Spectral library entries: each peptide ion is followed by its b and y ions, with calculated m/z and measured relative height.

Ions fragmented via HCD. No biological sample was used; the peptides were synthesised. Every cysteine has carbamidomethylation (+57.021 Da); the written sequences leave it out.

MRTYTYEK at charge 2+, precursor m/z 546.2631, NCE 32
147.113 ... 689 y1
276.155 ... 310 y2
389.197 ... 60 b3
439.219 ... 90 y3
552.260 ... 100 b4
653.308 ... 679 b5
804.377 ... 130 y6
816.371 ... 879 b6
945.413 ... 999 b7

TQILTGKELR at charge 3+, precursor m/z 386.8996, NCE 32
175.119 ... 350 y1
230.114 ... 519 b2
273.174 ... 100 y4(2+)
288.203 ... 739 y2
301.685 ... 270 y5(2+)
343.198 ... 190 b3
352.208 ... 919 y6(2+)
408.751 ... 500 y7(2+)
417.246 ... 529 y3
456.282 ... 90 b4
465.293 ... 120 y8(2+)
529.322 ... 50 y9(2+)
545.341 ... 140 y4
602.362 ... 649 y5
703.410 ... 999 y6
816.494 ... 340 y7

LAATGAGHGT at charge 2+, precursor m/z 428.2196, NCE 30
120.066 ... 410 y1
185.128 ... 979 b2
256.166 ... 140 b3
300.640 ... 90 y7(2+)
314.146 ... 210 y3
357.213 ... 40 b4
371.167 ... 150 y4
442.204 ... 110 y5
499.226 ... 500 y6
600.274 ... 509 y7
671.311 ... 999 y8
742.348 ... 430 y9